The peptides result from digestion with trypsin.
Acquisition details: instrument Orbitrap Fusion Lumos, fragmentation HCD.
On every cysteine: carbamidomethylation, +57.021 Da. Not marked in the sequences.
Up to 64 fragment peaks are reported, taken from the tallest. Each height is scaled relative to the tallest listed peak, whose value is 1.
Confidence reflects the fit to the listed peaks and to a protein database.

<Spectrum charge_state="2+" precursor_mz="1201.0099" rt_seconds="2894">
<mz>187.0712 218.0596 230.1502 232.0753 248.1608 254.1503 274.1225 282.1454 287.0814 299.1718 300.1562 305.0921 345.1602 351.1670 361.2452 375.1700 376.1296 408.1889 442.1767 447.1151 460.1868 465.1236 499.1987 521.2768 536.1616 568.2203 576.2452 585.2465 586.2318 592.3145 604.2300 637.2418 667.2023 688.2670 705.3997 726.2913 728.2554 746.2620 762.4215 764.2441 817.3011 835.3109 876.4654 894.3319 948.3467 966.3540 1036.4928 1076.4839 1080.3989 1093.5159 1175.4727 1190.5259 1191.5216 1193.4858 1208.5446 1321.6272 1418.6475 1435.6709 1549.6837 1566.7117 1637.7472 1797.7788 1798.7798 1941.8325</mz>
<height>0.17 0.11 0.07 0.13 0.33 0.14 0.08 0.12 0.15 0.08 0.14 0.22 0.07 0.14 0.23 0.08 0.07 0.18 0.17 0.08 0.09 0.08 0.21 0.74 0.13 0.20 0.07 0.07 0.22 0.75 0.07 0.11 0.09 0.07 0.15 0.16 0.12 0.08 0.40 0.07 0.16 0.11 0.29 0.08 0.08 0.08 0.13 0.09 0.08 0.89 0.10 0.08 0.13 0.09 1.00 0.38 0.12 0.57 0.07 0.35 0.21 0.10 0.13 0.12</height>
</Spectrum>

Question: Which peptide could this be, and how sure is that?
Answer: EGICGSCAMNIDGCNGLACLTK, confident

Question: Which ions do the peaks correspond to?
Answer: b2 = 187.07 | CG internal = 218.06 | y2-H2O = 230.15 | CA internal = 232.08 | y2 = 248.16 | IC internal = 274.12 | b3-H2O = 282.15 | CGS-H2O internal = 287.08 | b3 = 300.16 | CGS internal = 305.09 | LAC internal = 345.16 | y3 = 361.25 | CLT internal = 375.17 | GSCA internal = 376.13 | b4-H2O = 442.18 | b4 = 460.19 | CGSC internal = 465.12 | b5-H2O = 499.20 | y4 = 521.28 | b6-H2O = 586.23 | y5 = 592.31 | y6 = 705.40 | b7-H2O = 746.26 | y7 = 762.42 | b8-H2O = 817.30 | b8 = 835.31 | y8 = 876.47 | b9-H2O = 948.35 | b9 = 966.35 | y9 = 1036.49 | y10-NH3 = 1076.48 | b10 = 1080.40 | y10 = 1093.52 | b11-H2O = 1175.47 | y11-H2O = 1190.53 | y11-NH3 = 1191.52 | b11 = 1193.49 | y11 = 1208.54 | y12 = 1321.63 | y13-NH3 = 1418.65 | y13 = 1435.67 | y14-NH3 = 1549.68 | y14 = 1566.71 | y15 = 1637.75 | y16 = 1797.78 | y16 13C = 1798.78 | y18 = 1941.83

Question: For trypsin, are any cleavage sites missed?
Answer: No.